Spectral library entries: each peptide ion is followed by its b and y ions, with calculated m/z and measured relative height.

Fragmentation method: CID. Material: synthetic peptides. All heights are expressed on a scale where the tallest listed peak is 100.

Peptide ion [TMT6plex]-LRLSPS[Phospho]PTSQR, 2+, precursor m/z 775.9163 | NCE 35
303.178: 5 = y2, 343.254: 4 = b1, 390.210: 8 = y3, 470.200: 1 = y8 2+, 482.265: 1 = b6 2+, 491.257: 3 = y4, 499.355: 8 = b2, 526.742: 2 = y9 2+, 530.791: 2 = b7 2+, 581.315: 2 = b8 2+
588.310: 100 = y5, 604.793: 4 = y10 2+, 612.439: 11 = b3, 624.831: 1 = b9 2+, 688.860: 9 = b10 2+, 699.471: 56 = b4, 755.308: 34 = y6, 796.524: 6 = b5, 852.361: 32 = y7, 939.393: 5 = y8
963.523: 6 = b6, 1052.477: 6 = y9, 1060.575: 2 = b7, 1208.578: 3 = y10, 1248.655: 1 = b9, 1376.714: 6 = b10

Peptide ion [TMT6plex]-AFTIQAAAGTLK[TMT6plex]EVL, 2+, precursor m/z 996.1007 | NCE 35
301.207: 5 = b1, 448.276: 9 = b2, 530.334: 3 = y8 2+, 549.323: 24 = b3, 601.371: 2 = y10 2+, 662.407: 19 = b4, 665.401: 2 = y11 2+, 717.471: 15 = y4, 772.466: 5 = y13 2+, 790.466: 32 = b5
816.498: 37 = b12 2+, 830.555: 21 = y5, 861.503: 36 = b6, 881.019: 61 = b13 2+, 930.553: 100 = b14 2+, 931.603: 19 = y6, 932.540: 50 = b7, 988.624: 13 = y7, 1003.577: 11 = b8, 1059.661: 25 = y8
1060.599: 14 = b9, 1130.698: 29 = y9, 1161.646: 6 = b10, 1201.735: 24 = y10, 1274.731: 2 = b11, 1329.794: 23 = y11, 1442.878: 8 = y12, 1543.926: 11 = y13, 1631.989: 1 = b12, 1690.994: 8 = y14

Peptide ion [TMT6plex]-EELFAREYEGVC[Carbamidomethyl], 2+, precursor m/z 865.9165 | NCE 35
278.117: 1 = y2, 359.213: 9 = b1, 488.255: 18 = b2, 492.216: 1 = y8 2+, 552.798: 4 = b7 2+, 601.339: 8 = b3, 627.244: 2 = y5, 634.330: 12 = b8 2+, 686.814: 6 = y11 2+, 698.851: 62 = b9 2+
727.362: 69 = b10 2+, 748.408: 15 = b4, 756.287: 4 = y6, 776.896: 100 = b11 2+, 819.445: 15 = b5, 912.388: 6 = y7, 975.546: 4 = b6, 983.425: 8 = y8, 1104.589: 3 = b7, 1130.494: 13 = y9
1243.578: 15 = y10, 1267.652: 2 = b8, 1372.620: 14 = y11, 1396.695: 7 = b9, 1453.716: 6 = b10, 1552.785: 9 = b11

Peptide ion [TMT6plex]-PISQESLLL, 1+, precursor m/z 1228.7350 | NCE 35
440.307: 20 = b2, 527.339: 17 = b3, 655.398: 20 = b4, 784.440: 63 = b5, 871.472: 67 = b6, 984.556: 100 = b7, 1097.640: 73 = b8

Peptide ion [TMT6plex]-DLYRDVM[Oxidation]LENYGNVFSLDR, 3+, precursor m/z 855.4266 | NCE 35
446.740: 100 = b5 2+, 637.330: 67 = y5, 690.855: 33 = b9 2+, 747.877: 33 = b10 2+, 787.369: 67 = y13 2+, 829.408: 100 = b11 2+, 907.463: 100 = y8, 914.940: 67 = b13 2+, 964.475: 67 = b14 2+, 1070.526: 33 = y9
1110.541: 33 = y18 2+, 1184.569: 67 = y10, 1195.580: 67 = b18 2+

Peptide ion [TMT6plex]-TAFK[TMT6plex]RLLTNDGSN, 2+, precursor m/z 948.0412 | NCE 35
588.387: 1 = b6 2+, 644.929: 4 = b7 2+, 695.453: 2 = b8 2+, 752.474: 5 = b9 2+, 809.988: 100 = b10 2+, 838.498: 3 = b11 2+, 882.014: 5 = b12 2+, 906.581: 1 = b4, 1288.851: 1 = b7

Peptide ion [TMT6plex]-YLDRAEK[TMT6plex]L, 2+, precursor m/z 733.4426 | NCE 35
393.234: 13 = b1, 423.274: 60 = y5 2+, 424.745: 1 = b5 2+, 489.360: 42 = y2, 506.318: 9 = b2, 537.329: 4 = y7 2+, 618.402: 10 = y3, 621.345: 100 = b3, 667.895: 44 = b7 2+, 689.440: 35 = y4
777.446: 9 = b4, 845.541: 84 = y5, 848.483: 5 = b5, 960.568: 9 = y6, 977.525: 35 = b6, 1073.652: 10 = y7

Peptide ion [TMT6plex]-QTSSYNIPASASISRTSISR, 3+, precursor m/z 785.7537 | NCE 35
262.151: 4 = y2, 358.229: 23 = b1, 375.235: 4 = y3, 403.728: 4 = y7 2+, 459.276: 13 = b2, 460.270: 6 = y8 2+, 462.267: 6 = y4, 503.786: 6 = y9 2+, 539.304: 6 = y10 2+, 546.308: 15 = b3
563.315: 11 = y5, 582.820: 13 = y11 2+, 618.339: 13 = y12 2+, 633.341: 28 = b4, 666.865: 28 = y13 2+, 719.416: 11 = y6, 723.407: 21 = y14 2+, 796.404: 19 = b5, 806.448: 4 = y7, 861.960: 13 = y16 2+
896.973: 19 = b15 2+, 905.476: 25 = y17 2+, 910.447: 94 = b6, 919.532: 6 = y8, 947.497: 11 = b16 2+, 948.992: 45 = y18 2+, 991.013: 43 = b17 2+, 999.516: 100 = y19 2+, 1006.564: 11 = y9, 1023.531: 60 = b7
1047.555: 21 = b18 2+, 1077.601: 15 = y10, 1091.071: 60 = b19 2+, 1120.584: 2 = b8, 1164.633: 4 = y11, 1191.621: 4 = b9, 1235.670: 4 = y12, 1332.723: 9 = y13, 1636.838: 2 = b14